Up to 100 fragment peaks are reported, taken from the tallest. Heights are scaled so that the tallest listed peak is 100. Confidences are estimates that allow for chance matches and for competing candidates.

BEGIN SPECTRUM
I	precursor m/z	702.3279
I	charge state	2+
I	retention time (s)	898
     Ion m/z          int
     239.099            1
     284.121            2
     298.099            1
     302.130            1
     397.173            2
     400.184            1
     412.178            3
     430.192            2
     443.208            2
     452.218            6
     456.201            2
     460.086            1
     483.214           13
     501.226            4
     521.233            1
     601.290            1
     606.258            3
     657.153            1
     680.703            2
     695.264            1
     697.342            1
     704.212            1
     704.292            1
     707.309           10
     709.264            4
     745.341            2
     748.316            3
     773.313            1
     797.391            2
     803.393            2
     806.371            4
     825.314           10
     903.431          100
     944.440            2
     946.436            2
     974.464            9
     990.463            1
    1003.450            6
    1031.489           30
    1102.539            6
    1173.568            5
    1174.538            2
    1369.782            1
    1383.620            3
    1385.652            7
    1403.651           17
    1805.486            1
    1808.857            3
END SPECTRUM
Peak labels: [(606.258, "y(5)+"), (707.309, "y(6)+ +T"), (806.371, "y(7)+ +V"), (903.431, "y(8)+ +P"), (452.218, "y(8)++"), (974.464, "y(9)+ +A"), (1031.489, "y(10)+ +G"), (1102.539, "y(11)+ +A"), (1173.568, "y(12)+ +A"), (302.130, "b(3)+ +ETA"), (430.192, "b(5)+ +AG"), (501.226, "b(6)+ +A"), (697.342, "b(8)+ +PV"), (443.208, "y(8)-H2O++"), (284.121, "b(3)-H2O+"), (412.178, "b(5)-H2O+"), (483.214, "b(6)-H2O+"), (1403.651, "precursor+")]
Interpretation: ETAAGAPVTDMNAR [0.99]
PTMs: none
Elemental formula: C56H94N18O22S
Calculated mass: 1402.6511 Da
Precursor mass error: -7.0 ppm
Share of listed intensity explained: 76%
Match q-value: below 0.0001
Stretches of unproven order: E1-T2, D10-R14

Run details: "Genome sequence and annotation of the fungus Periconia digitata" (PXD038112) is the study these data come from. Taxonomy: Periconia digitata. Sample details: strain: Y3 (CNCM I-4278); material: mycelium. Peptides were produced with trypsin as the protease. The instrument in this experiment was timsTOF Pro.